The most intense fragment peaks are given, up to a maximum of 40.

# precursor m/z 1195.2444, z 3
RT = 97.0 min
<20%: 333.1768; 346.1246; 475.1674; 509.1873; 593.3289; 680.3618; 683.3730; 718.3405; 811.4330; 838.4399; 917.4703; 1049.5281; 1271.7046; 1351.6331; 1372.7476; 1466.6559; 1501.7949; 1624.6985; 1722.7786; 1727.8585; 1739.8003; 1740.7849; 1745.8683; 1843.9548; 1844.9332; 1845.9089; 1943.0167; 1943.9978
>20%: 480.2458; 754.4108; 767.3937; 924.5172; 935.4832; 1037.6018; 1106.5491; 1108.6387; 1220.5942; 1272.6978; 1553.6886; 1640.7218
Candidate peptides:
#1 KASEGPLAGILAYTEDEVVSSDMNGNPASSIFDAK	99%
PTMs: none
Molecular formula: C154H243N39O57S
Calculated monoisotopic mass: 3582.7036 Da
Bonds covered: 25 of 34
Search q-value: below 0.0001
From protein: Glyceraldehyde-3-phosphate dehydrogenase (GPD, Q8WZN0)
Residues: 263-297
Neutral mass: 3582.711 Da
Fragment assignments: 333.18 y3 +DAK; 480.25 y4 +F; 593.33 y5 +I; 680.36 y6 +S; 767.39 y7 +S; 838.44 y8 +A; 935.48 y9 +P; 1049.53 y10 +N; 1106.55 y11 +G; 1220.59 y12 +N; 1351.63 y13 +M; 1466.66 y14 +D; 1553.69 y15 +S; 1640.72 y16 +S; 1739.80 y17 +V; 683.37 b7; 754.41 b8 +A; 811.43 b9 +G; 924.52 b10 +I; 1037.60 b11 +L; 1108.64 b12 +A; 1271.70 b13 +Y; 1372.75 b14 +T; 1501.79 b15 +E; 1745.87 b17 +DE; 1844.93 b18 +V; 1944.00 b19 +V; 917.47 y9-H2O; 1722.78 y17-NH3; 1727.86 b17-H2O; 346.12 TED internal; 475.17 TEDE internal; 509.19 YTED internal; 1272.70 b13 isotope

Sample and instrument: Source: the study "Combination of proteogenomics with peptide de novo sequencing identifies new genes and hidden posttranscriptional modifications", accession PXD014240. The sample originates from Sordaria macrospora. Sample conditions: strain: R19027 (wild type); genotype: wild type; genome: PRJNA391581; material: mycelium; time: 7 days; medium: BMM liquid medium; method: trypsin digestion, pH 8. Digested with trypsin.